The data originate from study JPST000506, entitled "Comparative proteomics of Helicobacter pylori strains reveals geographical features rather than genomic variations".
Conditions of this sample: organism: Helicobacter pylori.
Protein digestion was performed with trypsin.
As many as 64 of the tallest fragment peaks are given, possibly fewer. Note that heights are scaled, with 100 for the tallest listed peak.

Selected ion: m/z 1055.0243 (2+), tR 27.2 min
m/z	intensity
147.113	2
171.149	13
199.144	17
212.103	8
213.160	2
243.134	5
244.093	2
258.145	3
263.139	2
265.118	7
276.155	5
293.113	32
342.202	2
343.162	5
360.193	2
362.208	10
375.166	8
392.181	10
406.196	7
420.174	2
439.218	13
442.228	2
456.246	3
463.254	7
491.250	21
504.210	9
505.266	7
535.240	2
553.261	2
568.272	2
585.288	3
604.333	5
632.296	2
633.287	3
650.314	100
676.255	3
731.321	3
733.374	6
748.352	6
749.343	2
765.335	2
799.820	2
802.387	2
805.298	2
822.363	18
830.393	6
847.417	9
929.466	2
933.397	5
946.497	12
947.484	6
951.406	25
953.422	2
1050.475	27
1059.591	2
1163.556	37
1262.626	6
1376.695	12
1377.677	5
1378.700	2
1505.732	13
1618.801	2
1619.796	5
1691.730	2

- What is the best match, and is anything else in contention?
  1. VVYEIENVLVEGDPNYEK, probability 0.99

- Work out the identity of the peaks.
  650.314 → y5
1163.556 → y10
293.113 → int(YE)
1050.475 → y9
951.406 → y8
491.250 → b4
822.363 → y7
199.144 → b2
171.149 → a2
439.218 → y3
946.497 → b8
392.181 → int(VYE)
362.208 → b3
847.417 → b7
504.210 → int(PNYE)
375.166 → int(PNY)
212.103 → int(PN)
505.266 → int(VYEI)
406.196 → int(YEI)
463.254 → a4
265.118 → int(YE-CO)
1262.626 → y11
830.393 → b7-NH3
733.374 → b6
947.484 → b8 isotope
933.397 → y8-H2O
276.155 → y2
604.333 → b5
243.134 → int(EI)
343.162 → int(ENV)
456.246 → int(IENV)
633.287 → y5-NH3
258.145 → y2-H2O
1618.801 → y14
263.139 → int(VY)
535.240 → int(YEIE)
213.160 → int(VL)
765.335 → y6
929.466 → b8-NH3
147.113 → y1
553.261 → y4
244.093 → int(EN)
342.202 → int(LVE)

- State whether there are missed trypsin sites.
  There are none.

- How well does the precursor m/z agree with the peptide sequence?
  Taking 1055.0230 as the calculated m/z, the error equals +1.3 ppm.

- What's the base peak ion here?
  m/z: 650.314 | Ion: y5 | Description: the last 5 residues (PNYEK), charge 1+

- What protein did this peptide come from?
  DNA-directed RNA polymerase subunit alpha (rpoA, P56001, Helicobacter pylori), residues 186 to 203.